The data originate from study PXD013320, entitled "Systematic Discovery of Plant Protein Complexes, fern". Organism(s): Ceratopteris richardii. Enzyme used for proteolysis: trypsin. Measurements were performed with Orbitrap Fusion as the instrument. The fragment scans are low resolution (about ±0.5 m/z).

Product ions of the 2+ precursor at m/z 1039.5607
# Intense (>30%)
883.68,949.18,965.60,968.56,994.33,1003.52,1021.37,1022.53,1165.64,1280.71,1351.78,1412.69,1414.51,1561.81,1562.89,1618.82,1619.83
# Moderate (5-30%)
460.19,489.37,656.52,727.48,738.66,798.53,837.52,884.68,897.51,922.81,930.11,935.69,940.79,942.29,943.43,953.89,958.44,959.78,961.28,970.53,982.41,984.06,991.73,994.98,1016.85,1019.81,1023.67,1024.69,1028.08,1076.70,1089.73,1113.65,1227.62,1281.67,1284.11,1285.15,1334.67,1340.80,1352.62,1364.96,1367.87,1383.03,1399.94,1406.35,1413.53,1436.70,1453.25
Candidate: AAGLFGPIADSIQVTEFTIK - 0.99
Modified residues: none
Formula: C96H152N22O29
Precursor mass error: -1.3 ppm
Matched intensity: 40%
Bond coverage: 10 of 19
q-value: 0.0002
Protein: Uncharacterized protein (KP509_01G112600, A0A8T2VGG2)
Protein's organism: Ceratopteris richardii
Observed mass: 2077.107 Da
Order not fixed by the main ion series: G3-L4, P7-I8, S11-I12, T15-K20
Labelled peaks: 460.19 b5, 489.37 a6, 727.48 b8, 798.53 b9, 837.52 y7, 883.68 y16^2, 965.60 y8, 968.56 y18^2, 1113.65 b12, 1165.64 y10, 1280.71 y11, 1281.67 y11+i, 1340.80 b14, 1351.78 y12, 1352.62 y12+i, 1561.81 y14, 1562.89 y14+i, 1618.82 y15, 1619.83 y15+i